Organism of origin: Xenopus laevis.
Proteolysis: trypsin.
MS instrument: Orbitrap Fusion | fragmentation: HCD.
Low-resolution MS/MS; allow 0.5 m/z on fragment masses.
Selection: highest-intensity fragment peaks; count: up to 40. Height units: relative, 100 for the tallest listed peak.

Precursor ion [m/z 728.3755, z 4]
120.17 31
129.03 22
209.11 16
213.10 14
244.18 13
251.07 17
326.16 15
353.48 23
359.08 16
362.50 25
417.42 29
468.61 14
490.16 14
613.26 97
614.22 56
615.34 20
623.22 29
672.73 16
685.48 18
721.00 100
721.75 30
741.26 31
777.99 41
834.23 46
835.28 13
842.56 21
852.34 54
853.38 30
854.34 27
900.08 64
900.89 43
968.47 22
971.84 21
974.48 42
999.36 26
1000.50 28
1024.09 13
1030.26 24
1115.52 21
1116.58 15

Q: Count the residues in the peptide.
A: Its length is 25 residues.

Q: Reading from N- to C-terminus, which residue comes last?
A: R = arginine.

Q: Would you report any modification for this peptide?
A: None.

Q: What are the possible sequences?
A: LHGTVDTQFIDENPDLFNLKPVQNR (very high)

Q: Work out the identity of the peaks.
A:
120.17: Imm-F
209.11: y3^2
251.07: b2
490.16: b5-H2O
613.26: y5
623.22: b6
721.00: y12^2
741.26: y6
777.99: y13^2
842.56: y14^2
852.34: b8
853.38: b8 M+1
900.08: y15^2
968.47: y8
971.84: b17^2
999.36: b9
1030.26: y17^2
1115.52: y9
1116.58: y9 M+1

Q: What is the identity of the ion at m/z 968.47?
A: You are looking at y8 at m/z 968.47, which corresponds to the last 8 residues (NLKPVQNR), charge 1+.